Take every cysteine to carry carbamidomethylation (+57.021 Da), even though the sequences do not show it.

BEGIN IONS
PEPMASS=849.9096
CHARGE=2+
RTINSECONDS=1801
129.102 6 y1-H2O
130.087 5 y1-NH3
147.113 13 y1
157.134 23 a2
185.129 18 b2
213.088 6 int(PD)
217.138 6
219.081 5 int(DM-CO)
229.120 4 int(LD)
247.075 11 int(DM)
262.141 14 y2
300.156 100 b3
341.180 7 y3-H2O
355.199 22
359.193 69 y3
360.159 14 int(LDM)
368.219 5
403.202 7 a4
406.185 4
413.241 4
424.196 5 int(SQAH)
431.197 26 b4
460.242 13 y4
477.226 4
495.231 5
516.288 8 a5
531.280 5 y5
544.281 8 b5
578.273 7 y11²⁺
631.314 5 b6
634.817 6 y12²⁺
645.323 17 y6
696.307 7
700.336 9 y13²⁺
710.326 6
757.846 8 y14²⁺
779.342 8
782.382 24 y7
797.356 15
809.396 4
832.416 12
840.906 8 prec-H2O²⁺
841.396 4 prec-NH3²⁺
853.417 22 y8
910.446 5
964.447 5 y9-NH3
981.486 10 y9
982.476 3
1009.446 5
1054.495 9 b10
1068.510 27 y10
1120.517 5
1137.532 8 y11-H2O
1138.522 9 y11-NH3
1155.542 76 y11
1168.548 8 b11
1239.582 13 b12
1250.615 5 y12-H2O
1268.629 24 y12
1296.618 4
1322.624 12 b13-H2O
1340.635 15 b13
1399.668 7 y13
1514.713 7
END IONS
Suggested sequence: ALDMLSSQAHNATPDK
Reliability: 0.99
Modified residues: none | Molecular formula: C70H115N21O26S | Theoretical neutral mass: 1697.8043 Da | Error: +0.2 ppm | Matched intensity: 84% | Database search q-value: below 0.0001 | Taxon: Gibberella zeae | Precursor neutral mass: 1697.805 Da | Order taken from the database: A1-L2

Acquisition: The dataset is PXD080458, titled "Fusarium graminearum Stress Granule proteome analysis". Derived from Fusarium graminearum. Sample details: extract: stress granule-enriched fraction. The enzyme used for digestion was trypsin. The measurements were made on Q Exactive.